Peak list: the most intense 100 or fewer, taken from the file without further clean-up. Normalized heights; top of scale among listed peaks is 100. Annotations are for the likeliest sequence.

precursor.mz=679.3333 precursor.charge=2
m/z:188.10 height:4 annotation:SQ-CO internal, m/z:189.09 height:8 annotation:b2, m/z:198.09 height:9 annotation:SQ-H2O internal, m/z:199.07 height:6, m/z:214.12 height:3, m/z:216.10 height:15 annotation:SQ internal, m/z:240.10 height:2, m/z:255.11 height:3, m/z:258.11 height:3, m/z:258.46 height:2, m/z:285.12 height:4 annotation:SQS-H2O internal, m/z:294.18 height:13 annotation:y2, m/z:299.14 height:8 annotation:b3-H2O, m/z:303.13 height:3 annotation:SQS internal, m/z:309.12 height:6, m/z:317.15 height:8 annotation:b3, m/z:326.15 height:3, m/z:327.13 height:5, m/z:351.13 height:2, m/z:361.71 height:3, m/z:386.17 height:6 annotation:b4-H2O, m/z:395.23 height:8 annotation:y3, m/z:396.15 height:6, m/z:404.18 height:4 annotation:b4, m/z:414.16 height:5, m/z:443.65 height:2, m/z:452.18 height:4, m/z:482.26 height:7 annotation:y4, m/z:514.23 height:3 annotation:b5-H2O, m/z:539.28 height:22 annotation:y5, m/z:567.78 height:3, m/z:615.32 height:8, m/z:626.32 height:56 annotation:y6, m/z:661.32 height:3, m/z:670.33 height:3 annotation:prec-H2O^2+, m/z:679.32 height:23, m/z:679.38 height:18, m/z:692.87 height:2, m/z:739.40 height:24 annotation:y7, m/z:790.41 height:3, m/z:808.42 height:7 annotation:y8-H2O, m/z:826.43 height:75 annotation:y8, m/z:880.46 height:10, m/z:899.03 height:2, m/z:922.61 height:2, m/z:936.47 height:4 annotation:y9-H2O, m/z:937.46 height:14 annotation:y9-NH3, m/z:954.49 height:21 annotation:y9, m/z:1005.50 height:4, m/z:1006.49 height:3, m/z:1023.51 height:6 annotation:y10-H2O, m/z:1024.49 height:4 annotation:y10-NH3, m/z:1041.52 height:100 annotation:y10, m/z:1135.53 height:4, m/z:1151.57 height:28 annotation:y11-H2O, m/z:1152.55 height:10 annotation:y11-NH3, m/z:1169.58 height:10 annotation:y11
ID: TSQSQSLSGSTFK (confidence 0.99)
Modified residues: none | Explained intensity: 77% | Observed mass: 1356.652 Da | Residues whose order the peaks leave open: T1-S2, F12-K13

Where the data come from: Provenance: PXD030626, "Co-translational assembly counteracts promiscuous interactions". Taxon: Saccharomyces cerevisiae. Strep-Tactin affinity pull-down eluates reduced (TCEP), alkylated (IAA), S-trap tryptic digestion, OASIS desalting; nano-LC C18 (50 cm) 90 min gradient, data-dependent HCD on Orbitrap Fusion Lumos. Recorded for this sample: material: affinity pull-down eluate. Peptides were generated by digestion with trypsin. The peptides were measured on Orbitrap Fusion Lumos. The software merged each recognised isotope cluster into one peak at charge 1.